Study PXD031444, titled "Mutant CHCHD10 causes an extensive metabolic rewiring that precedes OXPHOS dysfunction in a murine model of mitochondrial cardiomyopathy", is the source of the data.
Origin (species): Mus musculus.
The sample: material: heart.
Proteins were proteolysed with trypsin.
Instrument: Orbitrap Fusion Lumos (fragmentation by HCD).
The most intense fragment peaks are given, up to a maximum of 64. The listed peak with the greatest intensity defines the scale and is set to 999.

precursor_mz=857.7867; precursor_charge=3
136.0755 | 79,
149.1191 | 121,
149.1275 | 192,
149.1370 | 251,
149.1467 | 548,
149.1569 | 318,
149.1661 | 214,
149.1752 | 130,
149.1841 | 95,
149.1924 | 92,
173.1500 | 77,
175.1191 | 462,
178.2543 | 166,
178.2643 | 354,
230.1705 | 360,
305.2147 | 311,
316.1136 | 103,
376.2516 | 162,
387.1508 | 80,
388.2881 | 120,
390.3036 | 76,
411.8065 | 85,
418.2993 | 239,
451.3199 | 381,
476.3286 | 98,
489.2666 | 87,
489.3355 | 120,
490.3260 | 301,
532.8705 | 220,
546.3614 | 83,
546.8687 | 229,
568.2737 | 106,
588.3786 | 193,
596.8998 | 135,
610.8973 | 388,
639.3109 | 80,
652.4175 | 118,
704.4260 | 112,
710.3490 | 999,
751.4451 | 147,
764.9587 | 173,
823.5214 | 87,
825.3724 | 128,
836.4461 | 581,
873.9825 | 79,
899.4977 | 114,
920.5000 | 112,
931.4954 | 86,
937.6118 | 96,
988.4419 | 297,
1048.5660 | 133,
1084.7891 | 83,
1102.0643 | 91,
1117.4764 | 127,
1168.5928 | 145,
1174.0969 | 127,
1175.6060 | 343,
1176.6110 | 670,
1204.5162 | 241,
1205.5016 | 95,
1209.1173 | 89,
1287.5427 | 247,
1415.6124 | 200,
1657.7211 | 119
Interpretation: (tmtpro)-LK(tmtpro)EIQM(ox)SEYDAATYER
Est. probability: 90%
PTMs: a TMTpro tag on the N-terminus, a TMTpro tag on K2 and oxidation on M6
Chemical formula: C100[13C]14H181N23[15N]4O37S
Cleavages seen: 12 of 15
Protein match: von Willebrand factor A domain-containing protein 8 (Vwa8, Q8CC88)
Position in protein: 1627-1642
Neutral mass: 2570.338 Da
Annotation:
136.0755 | 79 immonium Y,
149.1191 | 121 none,
149.1275 | 192 none,
149.1370 | 251 none,
149.1467 | 548 none,
149.1569 | 318 none,
149.1661 | 214 none,
149.1752 | 130 none,
149.1841 | 95 none,
149.1924 | 92 none,
173.1500 | 77 none,
175.1191 | 462 y1,
178.2543 | 166 none,
178.2643 | 354 none,
230.1705 | 360 none,
305.2147 | 311 whole tag,
316.1136 | 103 none,
376.2516 | 162 none,
387.1508 | 80 none,
388.2881 | 120 none,
390.3036 | 76 a1,
411.8065 | 85 none,
418.2993 | 239 b1,
451.3199 | 381 none,
476.3286 | 98 none,
489.2666 | 87 none,
489.3355 | 120 none,
490.3260 | 301 b3 2+,
532.8705 | 220 none,
546.3614 | 83 none,
546.8687 | 229 b4 2+,
568.2737 | 106 y4,
588.3786 | 193 none,
596.8998 | 135 none,
610.8973 | 388 b5 2+,
639.3109 | 80 y5,
652.4175 | 118 none,
704.4260 | 112 none,
710.3490 | 999 y6,
751.4451 | 147 none,
764.9587 | 173 none,
823.5214 | 87 none,
825.3724 | 128 y7,
836.4461 | 581 parent-CH4SO 3+,
873.9825 | 79 b9 2+,
899.4977 | 114 none,
920.5000 | 112 none,
931.4954 | 86 b10 2+,
937.6118 | 96 none,
988.4419 | 297 y8,
1048.5660 | 133 none,
1084.7891 | 83 none,
1102.0643 | 91 none,
1117.4764 | 127 y9,
1168.5928 | 145 none,
1174.0969 | 127 none,
1175.6060 | 343 none,
1176.6110 | 670 none,
1204.5162 | 241 y10,
1205.5016 | 95 none,
1209.1173 | 89 none,
1287.5427 | 247 y11-CH4SO,
1415.6124 | 200 y12-CH4SO,
1657.7211 | 119 none